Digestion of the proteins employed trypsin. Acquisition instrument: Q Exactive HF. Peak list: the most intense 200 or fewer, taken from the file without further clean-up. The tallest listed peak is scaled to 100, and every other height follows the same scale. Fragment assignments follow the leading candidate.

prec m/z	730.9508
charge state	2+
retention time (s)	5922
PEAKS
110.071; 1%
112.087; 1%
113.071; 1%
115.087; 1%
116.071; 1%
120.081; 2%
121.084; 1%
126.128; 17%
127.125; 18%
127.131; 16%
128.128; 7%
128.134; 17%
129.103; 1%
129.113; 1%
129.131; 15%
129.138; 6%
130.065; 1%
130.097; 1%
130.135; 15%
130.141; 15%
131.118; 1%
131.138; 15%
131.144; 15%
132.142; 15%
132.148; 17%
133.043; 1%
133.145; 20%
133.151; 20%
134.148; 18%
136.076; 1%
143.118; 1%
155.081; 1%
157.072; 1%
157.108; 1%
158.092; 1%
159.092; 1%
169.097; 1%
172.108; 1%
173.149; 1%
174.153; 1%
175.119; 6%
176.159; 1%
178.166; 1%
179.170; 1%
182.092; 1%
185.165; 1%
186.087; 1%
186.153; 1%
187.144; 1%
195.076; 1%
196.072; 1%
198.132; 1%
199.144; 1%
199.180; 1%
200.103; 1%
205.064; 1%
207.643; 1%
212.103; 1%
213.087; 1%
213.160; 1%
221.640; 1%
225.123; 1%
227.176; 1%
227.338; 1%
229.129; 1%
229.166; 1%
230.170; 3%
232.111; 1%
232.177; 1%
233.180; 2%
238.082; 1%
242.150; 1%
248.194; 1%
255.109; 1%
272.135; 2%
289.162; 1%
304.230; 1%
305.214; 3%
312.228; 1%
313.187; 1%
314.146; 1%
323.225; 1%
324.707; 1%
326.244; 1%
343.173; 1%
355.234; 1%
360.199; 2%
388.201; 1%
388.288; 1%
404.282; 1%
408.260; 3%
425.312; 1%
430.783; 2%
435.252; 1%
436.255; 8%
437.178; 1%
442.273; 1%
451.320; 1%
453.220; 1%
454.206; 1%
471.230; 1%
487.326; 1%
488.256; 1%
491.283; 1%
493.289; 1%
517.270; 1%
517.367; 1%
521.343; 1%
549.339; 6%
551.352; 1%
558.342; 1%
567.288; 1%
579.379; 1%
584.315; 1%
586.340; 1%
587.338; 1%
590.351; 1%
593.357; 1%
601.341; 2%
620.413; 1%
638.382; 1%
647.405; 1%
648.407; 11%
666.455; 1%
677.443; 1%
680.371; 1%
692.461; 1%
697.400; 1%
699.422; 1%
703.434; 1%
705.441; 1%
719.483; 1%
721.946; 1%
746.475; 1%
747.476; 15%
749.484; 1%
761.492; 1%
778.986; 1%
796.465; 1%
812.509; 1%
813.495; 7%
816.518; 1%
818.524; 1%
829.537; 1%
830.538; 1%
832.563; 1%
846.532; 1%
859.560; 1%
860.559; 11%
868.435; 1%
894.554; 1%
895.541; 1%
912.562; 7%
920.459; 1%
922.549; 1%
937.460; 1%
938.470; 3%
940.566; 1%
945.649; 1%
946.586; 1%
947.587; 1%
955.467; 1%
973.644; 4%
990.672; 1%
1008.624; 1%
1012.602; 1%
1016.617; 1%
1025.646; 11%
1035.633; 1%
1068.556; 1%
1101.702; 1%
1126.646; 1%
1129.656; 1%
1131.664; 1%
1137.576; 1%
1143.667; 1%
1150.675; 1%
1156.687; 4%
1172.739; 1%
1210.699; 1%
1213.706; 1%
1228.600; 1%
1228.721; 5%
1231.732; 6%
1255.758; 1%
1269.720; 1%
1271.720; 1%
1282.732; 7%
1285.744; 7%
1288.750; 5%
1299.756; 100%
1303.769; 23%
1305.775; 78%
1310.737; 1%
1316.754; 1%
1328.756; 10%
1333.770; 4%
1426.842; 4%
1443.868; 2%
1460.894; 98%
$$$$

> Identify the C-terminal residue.
Arginine, i.e. R.

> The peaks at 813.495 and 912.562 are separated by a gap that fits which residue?
The gap is 99.067, which matches valine (V), residue mass 99.068.

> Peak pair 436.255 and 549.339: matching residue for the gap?
The observed gap, 113.084, agrees with the residue mass of leucine or isoleucine (L/I), 113.084.

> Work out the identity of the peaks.
- 175.119: y1
- 289.162: y2
- 360.199: y3
- 488.256: y4
- 601.341: y5
- 813.495: y7
- 912.562: y8
- 1025.646: y9
- 436.255: b1
- 549.339: b2
- 648.407: b3
- 747.476: b4
- 860.559: b5
- 973.644: b6
- 1101.702: b7
- 1172.739: b8
- 157.108: y1-H2O
- 158.092: y1-NH3
- 272.135: y2-NH3
- 343.173: y3-NH3
- 471.230: y4-NH3
- 584.315: y5-NH3
- 697.400: y6-NH3
- 796.465: y7-NH3
- 895.541: y8-NH3
- 1008.624: y9-NH3
- 408.260: a1
- 521.343: a2
- 620.413: a3
- 719.483: a4
- 832.563: a5
- 945.649: a6
- 721.946: p-H2O++
- 1460.894: p
- 312.228: internal LVV
- 313.187: internal LQA
- 314.146: internal QAN
- 326.244: internal VLL
- 355.234: internal LLQ
- 425.312: internal LVVL
- 112.087: immonium R-NH3
- 129.113: immonium R
- 305.214: tag ion
- 126.128: reporter ion
- 127.125: reporter ion
- 127.131: reporter ion
- 128.128: reporter ion
- 128.134: reporter ion
- 129.131: reporter ion
- 129.138: reporter ion
- 130.135: reporter ion
- 130.141: reporter ion
- 131.138: reporter ion
- 131.144: reporter ion
- 132.142: reporter ion
- 132.148: reporter ion
- 133.145: reporter ion
- 133.151: reporter ion
- 134.148: reporter ion

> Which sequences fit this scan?
[+304.2071]-MLVVLLQANR
Confidence in the match: almost certain, 99%

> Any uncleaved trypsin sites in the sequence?
Zero.

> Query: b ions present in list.
b1, b2, b3, b4, b5, b6, b7 and b8.